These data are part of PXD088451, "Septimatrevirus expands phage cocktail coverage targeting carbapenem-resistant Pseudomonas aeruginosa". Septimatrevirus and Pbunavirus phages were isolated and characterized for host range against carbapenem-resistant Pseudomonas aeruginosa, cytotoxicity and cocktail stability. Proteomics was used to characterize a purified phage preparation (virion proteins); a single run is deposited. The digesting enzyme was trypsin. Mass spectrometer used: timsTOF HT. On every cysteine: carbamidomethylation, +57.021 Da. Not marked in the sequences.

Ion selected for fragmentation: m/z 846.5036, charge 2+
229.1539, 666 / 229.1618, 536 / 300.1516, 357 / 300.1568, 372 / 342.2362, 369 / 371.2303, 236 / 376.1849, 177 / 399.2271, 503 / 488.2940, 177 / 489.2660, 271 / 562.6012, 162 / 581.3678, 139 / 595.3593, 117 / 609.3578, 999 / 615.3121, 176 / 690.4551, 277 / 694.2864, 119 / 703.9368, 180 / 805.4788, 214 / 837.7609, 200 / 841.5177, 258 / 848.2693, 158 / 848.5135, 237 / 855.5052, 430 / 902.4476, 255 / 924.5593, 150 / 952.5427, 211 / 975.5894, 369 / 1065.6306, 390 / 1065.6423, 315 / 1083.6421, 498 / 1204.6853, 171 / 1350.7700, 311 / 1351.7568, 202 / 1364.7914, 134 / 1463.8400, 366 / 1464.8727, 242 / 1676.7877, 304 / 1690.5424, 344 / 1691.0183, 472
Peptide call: ALDVPLPLGVLDFLPL
Confidence in the match: highly likely, 90%
Molecular formula: C83H134N16O21
Monoisotopic mass: 1690.9909 Da
Precursor error: +1.0 ppm
Intensity explained: 51%
Backbone bonds with an ion: 6 of 15
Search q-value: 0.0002
Marked peaks: y2+ (229.15); y3+ (342.24); y10+ (1083.64); b3+ (300.16); b4+ (399.23); b6+ (609.36); b10+ (975.59); b13+ (1350.77); b14+ (1463.84); y8-H2O+ (855.51); y10-H2O+ (1065.63); a4+ (371.23); a6+ (581.37); internal-LDF (376.18); internal-LDFL (489.27)